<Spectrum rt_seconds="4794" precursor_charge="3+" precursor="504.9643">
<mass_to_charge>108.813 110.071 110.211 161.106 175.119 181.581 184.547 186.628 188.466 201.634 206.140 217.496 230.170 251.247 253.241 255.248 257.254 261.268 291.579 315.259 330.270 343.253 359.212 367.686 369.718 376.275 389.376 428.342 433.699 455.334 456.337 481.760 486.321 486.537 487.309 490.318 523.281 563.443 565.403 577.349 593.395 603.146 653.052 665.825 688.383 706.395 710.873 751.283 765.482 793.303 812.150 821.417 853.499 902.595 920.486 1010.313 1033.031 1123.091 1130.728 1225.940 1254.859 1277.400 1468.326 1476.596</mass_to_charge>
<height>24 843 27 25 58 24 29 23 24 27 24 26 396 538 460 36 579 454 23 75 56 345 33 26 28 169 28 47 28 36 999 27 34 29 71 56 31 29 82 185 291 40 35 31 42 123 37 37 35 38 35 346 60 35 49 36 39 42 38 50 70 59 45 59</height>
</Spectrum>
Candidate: [+229.1629]-ILHVDESNK[+229.1629] 99%
Modified residues: a TMT 6/10/11-plex tag on the N-terminus and a TMT 6/10/11-plex tag on K9; Molecular formula: C61[13C]8H115N15[15N]2O20; Calculated monoisotopic mass: 1511.8713 Da; Explained intensity: 52%; Cleavages seen: 8 of 8; Source protein: Oxysterol-binding protein 1 (MGAL_10B045262, A0A8B6HD93); Organism: Mytilus galloprovincialis
Fragment annotation: 110.071 imm(H); 230.170 whole tag; 315.259 a1; 343.253 b1; 376.275 y1; 428.342 a2; 456.337 b2; 490.318 y2; 565.403 a3; 577.349 y3; 593.395 b3; 688.383 y4-H2O; 706.395 y4; 821.417 y5; 920.486 y6

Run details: Sampled organism(s): Mytilus galloprovincialis. Experimental condition: run type: fraction series; material: gills; mixed conditions: control, solvent control (acetone) and TDCPP 10 µg/L at 7 and 28 days; extract: high pH reversed-phase peptide fraction; fraction: fraction 4. The protease used was trypsin. Spectra were acquired on LTQ Orbitrap Elite.